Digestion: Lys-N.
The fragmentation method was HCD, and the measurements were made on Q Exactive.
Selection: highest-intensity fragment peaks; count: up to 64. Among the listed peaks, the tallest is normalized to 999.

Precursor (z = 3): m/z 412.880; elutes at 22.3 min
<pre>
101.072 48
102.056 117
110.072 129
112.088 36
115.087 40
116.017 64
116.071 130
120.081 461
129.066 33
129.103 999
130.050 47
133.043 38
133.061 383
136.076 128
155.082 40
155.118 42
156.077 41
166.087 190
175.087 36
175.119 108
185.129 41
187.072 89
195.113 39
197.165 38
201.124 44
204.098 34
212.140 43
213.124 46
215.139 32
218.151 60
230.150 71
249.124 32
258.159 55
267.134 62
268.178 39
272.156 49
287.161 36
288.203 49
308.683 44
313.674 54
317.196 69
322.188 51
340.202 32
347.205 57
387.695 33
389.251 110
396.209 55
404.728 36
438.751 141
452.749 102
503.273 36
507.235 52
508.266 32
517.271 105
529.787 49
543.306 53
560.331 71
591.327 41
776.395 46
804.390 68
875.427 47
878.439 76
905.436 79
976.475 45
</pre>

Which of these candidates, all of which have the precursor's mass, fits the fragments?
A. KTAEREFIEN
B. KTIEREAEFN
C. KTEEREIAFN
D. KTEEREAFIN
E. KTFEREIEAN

E. Count of matched b and y ions: 2 for A, 2 for B, 3 for C, 3 for D and 6 for E.

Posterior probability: 99%
Peak annotations: 120.081 immonium F, 133.061 y1, 102.056 immonium E, 517.271 b8 2+, 452.749 b7 2+, 187.072 y2-NH3, 230.150 b2, 396.209 b6 2+, 213.124 b2-NH3, 212.140 b2-H2O, 112.088 immonium R-NH3, 204.098 y2, 387.695 b6-NH3 2+, 508.266 b8-H2O 2+